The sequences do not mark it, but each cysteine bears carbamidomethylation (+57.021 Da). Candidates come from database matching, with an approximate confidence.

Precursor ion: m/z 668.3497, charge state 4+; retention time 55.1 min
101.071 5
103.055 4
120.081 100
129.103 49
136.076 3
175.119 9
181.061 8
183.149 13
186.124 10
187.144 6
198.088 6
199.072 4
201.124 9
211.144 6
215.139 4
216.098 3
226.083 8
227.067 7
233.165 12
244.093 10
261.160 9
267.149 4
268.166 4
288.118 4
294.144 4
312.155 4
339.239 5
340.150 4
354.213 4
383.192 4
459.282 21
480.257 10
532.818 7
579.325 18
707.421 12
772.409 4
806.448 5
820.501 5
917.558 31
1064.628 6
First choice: QDLSDDTGKVDATLFFPLKVTGFR [highly likely]
Mods: none
Formula: C121H188N30O38
Mass error: -0.1 ppm
Intensity explained: 78%
Bond coverage: 9 of 23
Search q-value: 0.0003
Precursor neutral mass: 2669.370 Da
Order taken from the database: Q1-D2, L3-V10, D11-F15, T21-F23
Assignments: 175.119 y1, 480.257 y4, 579.325 y5, 707.421 y6, 354.213 y6++, 820.501 y7, 917.558 y8, 459.282 y8++, 1064.628 y9, 532.818 y9++, 806.448 y14++, 244.093 b2, 226.083 b2-H2O, 227.067 b2-NH3, 340.150 b3-NH3, 101.071 a1, 216.098 a2, 183.149 PL-CO internal, 186.124 GK internal, 187.144 TL-CO internal, 201.124 LS internal, 211.144 PL internal, 215.139 TL internal, 233.165 LF-CO internal, 261.160 LF internal, 288.118 DAT internal, 339.239 PLK internal, 120.081 imm F

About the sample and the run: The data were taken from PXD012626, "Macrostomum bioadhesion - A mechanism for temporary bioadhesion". Source organism: Macrostomum lignano. Sample conditions: strain: DV1. Protease: trypsin. The instrument in this experiment was Q Exactive; ions were fragmented by HCD.